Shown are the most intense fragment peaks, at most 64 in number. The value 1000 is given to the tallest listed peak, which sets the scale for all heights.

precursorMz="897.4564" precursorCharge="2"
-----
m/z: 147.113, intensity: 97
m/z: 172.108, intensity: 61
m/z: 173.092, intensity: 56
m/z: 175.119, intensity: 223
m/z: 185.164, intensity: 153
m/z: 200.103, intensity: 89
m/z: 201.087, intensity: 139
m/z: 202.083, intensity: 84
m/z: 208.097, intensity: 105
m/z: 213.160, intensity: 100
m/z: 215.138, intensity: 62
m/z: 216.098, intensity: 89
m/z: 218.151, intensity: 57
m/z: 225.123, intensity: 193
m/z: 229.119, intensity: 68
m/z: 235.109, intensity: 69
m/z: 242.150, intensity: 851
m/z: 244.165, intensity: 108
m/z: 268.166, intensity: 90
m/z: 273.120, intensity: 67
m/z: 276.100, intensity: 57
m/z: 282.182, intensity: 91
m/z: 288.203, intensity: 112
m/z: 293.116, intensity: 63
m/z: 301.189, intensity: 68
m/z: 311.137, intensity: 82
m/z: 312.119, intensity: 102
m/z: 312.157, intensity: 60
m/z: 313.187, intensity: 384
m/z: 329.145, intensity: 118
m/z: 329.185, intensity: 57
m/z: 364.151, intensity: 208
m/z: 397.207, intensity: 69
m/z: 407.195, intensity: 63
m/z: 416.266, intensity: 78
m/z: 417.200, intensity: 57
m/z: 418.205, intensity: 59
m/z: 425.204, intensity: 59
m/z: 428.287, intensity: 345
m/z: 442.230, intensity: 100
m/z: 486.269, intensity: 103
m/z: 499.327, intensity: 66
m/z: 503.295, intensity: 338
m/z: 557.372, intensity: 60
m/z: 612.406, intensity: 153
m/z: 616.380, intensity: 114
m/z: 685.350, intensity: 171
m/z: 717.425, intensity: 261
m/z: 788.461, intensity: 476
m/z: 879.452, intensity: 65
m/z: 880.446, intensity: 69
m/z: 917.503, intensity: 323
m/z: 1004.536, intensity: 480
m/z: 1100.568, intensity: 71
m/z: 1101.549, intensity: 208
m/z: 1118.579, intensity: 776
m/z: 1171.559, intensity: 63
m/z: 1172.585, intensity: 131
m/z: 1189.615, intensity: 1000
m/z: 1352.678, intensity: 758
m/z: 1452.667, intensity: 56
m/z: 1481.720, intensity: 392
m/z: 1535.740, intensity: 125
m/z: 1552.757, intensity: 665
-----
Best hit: LQAEYANSEATISQLR (prob. 0.99)
Modified residues: none; Monoisotopic mass: 1792.8955 Da; Bond coverage: 13 of 15; Protein's organism: Zalophus californianus; Measured neutral mass: 1792.898 Da; Residues the ladder does not order: L1-Q2, S13-Q14
Peak identities:
-----
m/z: 147.113, intensity: 97, label: n/a
m/z: 172.108, intensity: 61, label: int(QA-28)
m/z: 173.092, intensity: 56, label: int(AT)
m/z: 175.119, intensity: 223, label: y1
m/z: 185.164, intensity: 153, label: n/a
m/z: 200.103, intensity: 89, label: int(QA)
m/z: 201.087, intensity: 139, label: int(AE)
m/z: 202.083, intensity: 84, label: int(NS)
m/z: 208.097, intensity: 105, label: n/a
m/z: 213.160, intensity: 100, label: n/a
m/z: 215.138, intensity: 62, label: int(TI)
m/z: 216.098, intensity: 89, label: int(SQ)
m/z: 218.151, intensity: 57, label: n/a
m/z: 225.123, intensity: 193, label: b2-17
m/z: 229.119, intensity: 68, label: n/a
m/z: 235.109, intensity: 69, label: int(YA)
m/z: 242.150, intensity: 851, label: b2
m/z: 244.165, intensity: 108, label: n/a
m/z: 268.166, intensity: 90, label: n/a
m/z: 273.120, intensity: 67, label: int(ANS)
m/z: 276.100, intensity: 57, label: n/a
m/z: 282.182, intensity: 91, label: n/a
m/z: 288.203, intensity: 112, label: y2
m/z: 293.116, intensity: 63, label: n/a
m/z: 301.189, intensity: 68, label: n/a
m/z: 311.137, intensity: 82, label: int(QAE-18)
m/z: 312.119, intensity: 102, label: n/a
m/z: 312.157, intensity: 60, label: n/a
m/z: 313.187, intensity: 384, label: b3
m/z: 329.145, intensity: 118, label: int(QAE)
m/z: 329.185, intensity: 57, label: n/a
m/z: 364.151, intensity: 208, label: int(AEY)
m/z: 397.207, intensity: 69, label: n/a
m/z: 407.195, intensity: 63, label: n/a
m/z: 416.266, intensity: 78, label: n/a
m/z: 417.200, intensity: 57, label: n/a
m/z: 418.205, intensity: 59, label: n/a
m/z: 425.204, intensity: 59, label: b4-17
m/z: 428.287, intensity: 345, label: n/a
m/z: 442.230, intensity: 100, label: b4
m/z: 486.269, intensity: 103, label: y4-17
m/z: 499.327, intensity: 66, label: n/a
m/z: 503.295, intensity: 338, label: y4
m/z: 557.372, intensity: 60, label: n/a
m/z: 612.406, intensity: 153, label: n/a
m/z: 616.380, intensity: 114, label: y5
m/z: 685.350, intensity: 171, label: n/a
m/z: 717.425, intensity: 261, label: y6
m/z: 788.461, intensity: 476, label: y7
m/z: 879.452, intensity: 65, label: n/a
m/z: 880.446, intensity: 69, label: n/a
m/z: 917.503, intensity: 323, label: y8
m/z: 1004.536, intensity: 480, label: y9
m/z: 1100.568, intensity: 71, label: y10-18
m/z: 1101.549, intensity: 208, label: y10-17
m/z: 1118.579, intensity: 776, label: y10
m/z: 1171.559, intensity: 63, label: n/a
m/z: 1172.585, intensity: 131, label: y11-17
m/z: 1189.615, intensity: 1000, label: y11
m/z: 1352.678, intensity: 758, label: y12
m/z: 1452.667, intensity: 56, label: n/a
m/z: 1481.720, intensity: 392, label: y13
m/z: 1535.740, intensity: 125, label: y14-17
m/z: 1552.757, intensity: 665, label: y14
-----

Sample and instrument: Source species: Zalophus californianus. The sample: material: cerebrospinal fluid; setting: stranded animals in rehabilitation, collected post-mortem. enzyme=trypsin. Spectrometer: Orbitrap Fusion Lumos.